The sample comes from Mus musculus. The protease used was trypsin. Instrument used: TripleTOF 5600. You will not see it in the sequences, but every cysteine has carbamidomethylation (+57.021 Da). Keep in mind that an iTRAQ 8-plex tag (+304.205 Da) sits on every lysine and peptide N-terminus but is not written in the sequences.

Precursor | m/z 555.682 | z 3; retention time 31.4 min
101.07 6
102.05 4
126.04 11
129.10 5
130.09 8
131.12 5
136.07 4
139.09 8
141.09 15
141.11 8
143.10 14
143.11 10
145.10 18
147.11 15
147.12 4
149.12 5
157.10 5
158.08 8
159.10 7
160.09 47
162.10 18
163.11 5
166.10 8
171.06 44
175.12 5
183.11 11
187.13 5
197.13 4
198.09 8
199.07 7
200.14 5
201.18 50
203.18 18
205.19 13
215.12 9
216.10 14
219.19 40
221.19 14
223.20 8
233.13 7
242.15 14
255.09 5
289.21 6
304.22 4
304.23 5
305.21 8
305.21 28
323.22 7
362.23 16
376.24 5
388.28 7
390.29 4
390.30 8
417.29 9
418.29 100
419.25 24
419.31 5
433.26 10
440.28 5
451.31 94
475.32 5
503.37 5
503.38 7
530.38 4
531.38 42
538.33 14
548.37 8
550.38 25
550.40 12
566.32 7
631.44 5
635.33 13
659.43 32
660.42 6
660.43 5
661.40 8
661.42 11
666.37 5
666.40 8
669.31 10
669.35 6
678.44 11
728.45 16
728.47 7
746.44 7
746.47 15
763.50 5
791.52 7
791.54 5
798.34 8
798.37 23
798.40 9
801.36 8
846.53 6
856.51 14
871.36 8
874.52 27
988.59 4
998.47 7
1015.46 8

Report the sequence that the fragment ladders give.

Since the precursor at m/z 555.682 has charge 3+, its neutral mass is 1664.024 Da.

The y ions, taken from the C-terminus, build up from water plus a proton (19.018):
y1 451.31: +432.29 = K(+304.21)
y2 550.38: +99.07 = V
y3 678.44: +128.06 = Q
y4 791.52: +113.08 = L/I
Mass difference, last y ion to MH+: 873.51 = an unresolved gap

Here is the b series, read from the N-terminus and starting from a proton (1.007):
b1 418.29: +417.28 = L/I with the terminal +304.21
b2 531.38: +113.09 = L/I
b3 659.43: +128.05 = Q
b4 746.47: +87.04 = S
b5 874.52: +128.05 = Q

Match = LLQSQLQVK, mass (calc.) = 1664.045 Da. The mass differences alone cannot distinguish L from I.

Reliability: 99%
Matched peaks: 451.31 -> y1, 550.38 -> y2, 678.44 -> y3, 791.52 -> y4, 418.29 -> b1, 531.38 -> b2, 659.43 -> b3, 746.47 -> b4, 874.52 -> b5, 660.43 -> y3-H2O, 661.42 -> y3-NH3, 988.59 -> y6-H2O, 728.47 -> b4-H2O, 856.51 -> b5-H2O, 390.30 -> a1, 503.38 -> a2, 631.44 -> a3, 846.53 -> a5, 101.07 -> immonium Q, 305.21 -> intact tag